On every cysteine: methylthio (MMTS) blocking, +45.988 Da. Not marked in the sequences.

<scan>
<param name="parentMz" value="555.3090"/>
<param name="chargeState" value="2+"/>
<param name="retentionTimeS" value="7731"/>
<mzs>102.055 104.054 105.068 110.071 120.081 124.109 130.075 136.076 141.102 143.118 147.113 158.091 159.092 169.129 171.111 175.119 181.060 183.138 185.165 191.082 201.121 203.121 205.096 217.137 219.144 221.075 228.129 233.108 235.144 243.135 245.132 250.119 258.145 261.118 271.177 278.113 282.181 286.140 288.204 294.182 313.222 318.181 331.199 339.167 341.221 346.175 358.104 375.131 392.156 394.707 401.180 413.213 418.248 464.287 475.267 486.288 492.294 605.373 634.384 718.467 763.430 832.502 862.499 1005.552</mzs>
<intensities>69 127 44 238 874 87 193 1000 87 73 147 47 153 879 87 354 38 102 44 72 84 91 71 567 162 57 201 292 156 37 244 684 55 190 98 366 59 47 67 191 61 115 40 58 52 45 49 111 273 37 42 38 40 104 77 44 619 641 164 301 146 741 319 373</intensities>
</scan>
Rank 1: NYNLIGFLR
Confidence: very high
Modified residues: none
Formula: C52H80N14O13
Monoisotopic mass: 1108.6029 Da
Precursor error: +0.5 ppm
Explained intensity: 52%
Backbone bonds with an ion: 6 of 8
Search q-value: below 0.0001
Precursor neutral mass: 1108.603 Da
Residues whose order the peaks leave open: N1-Y2, G6-F7
Identified fragments: 175.119 y1, 288.204 y2, 492.294 y4, 605.373 y5, 718.467 y6, 832.502 y7, 278.113 b2, 392.156 b3, 158.091 y1-NH3, 271.177 y2-NH3, 418.248 y3-NH3, 475.267 y4-NH3, 375.131 b3-NH3, 250.119 a2, 143.118 internal-IG-CO, 171.111 internal-IG, 205.096 internal-GF, 318.181 internal-IGF, 341.221 internal-NLI, 120.081 Imm-F, 136.076 Imm-Y

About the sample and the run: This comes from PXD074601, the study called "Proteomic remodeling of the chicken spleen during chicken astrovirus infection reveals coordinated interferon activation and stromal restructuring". The biological source of the sample is Gallus gallus. Conditions of this sample: strain: specific-pathogen-free White Leghorn; material: spleen; time: 4 days post-infection. enzyme=trypsin. MS used: Q Exactive.